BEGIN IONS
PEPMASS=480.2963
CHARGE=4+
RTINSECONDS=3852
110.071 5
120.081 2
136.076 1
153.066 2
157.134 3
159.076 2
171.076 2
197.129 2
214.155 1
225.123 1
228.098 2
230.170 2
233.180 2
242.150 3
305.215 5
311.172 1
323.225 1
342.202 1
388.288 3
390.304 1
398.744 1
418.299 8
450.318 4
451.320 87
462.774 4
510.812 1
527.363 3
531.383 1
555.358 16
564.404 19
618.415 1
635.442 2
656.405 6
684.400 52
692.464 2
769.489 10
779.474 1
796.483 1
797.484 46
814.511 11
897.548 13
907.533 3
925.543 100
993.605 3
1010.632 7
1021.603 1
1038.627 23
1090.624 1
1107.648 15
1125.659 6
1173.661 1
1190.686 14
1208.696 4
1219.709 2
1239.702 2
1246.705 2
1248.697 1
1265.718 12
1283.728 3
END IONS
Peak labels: 451.320 y1; 564.404 y2; 635.442 y3; 692.464 y4; 418.299 b1; 555.358 b2; 684.400 b3; 797.484 b4; 925.543 b5; 1038.627 b6; 1125.659 b7; 1283.728 b9; 618.415 y3-NH3; 779.474 b4-H2O; 907.533 b5-H2O; 1021.603 b6-NH3; 510.812 b6-H2O^2; 1107.648 b7-H2O; 1208.696 b8-H2O; 1265.718 b9-H2O; 390.304 a1; 527.363 a2; 656.405 a3; 769.489 a4; 897.548 a5; 1010.632 a6; 159.076 internal TG; 214.155 internal IQ-CO; 242.150 internal IQ; 110.071 immonium H; 305.215 tag ion
Top candidate: (tmtpro)-LHEIQISTGAIK(tmtpro)
Conf.: firm, 99%
Alternative assignments: n/a
Theoretical neutral mass: 1917.1544 Da | Precursor error: +0.9 ppm | Matched intensity: 86% | Bond coverage: 11 of 11 | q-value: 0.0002 | From protein: BMP/retinoic acid-inducible neural-specific protein 1 (Brinp1, Q925T8) | Residues: 182-193 | Protein's organism: Rattus norvegicus | Residues the ladder does not order: none

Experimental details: Sampled organism(s): Rattus norvegicus. Recorded for this sample: material: hippocampus; time: young adult (8 weeks old at start); tmt mix: ethanol gavage and water gavage rats; fraction: 11. The protease here was trypsin. Instrument for these spectra: Q Exactive HF.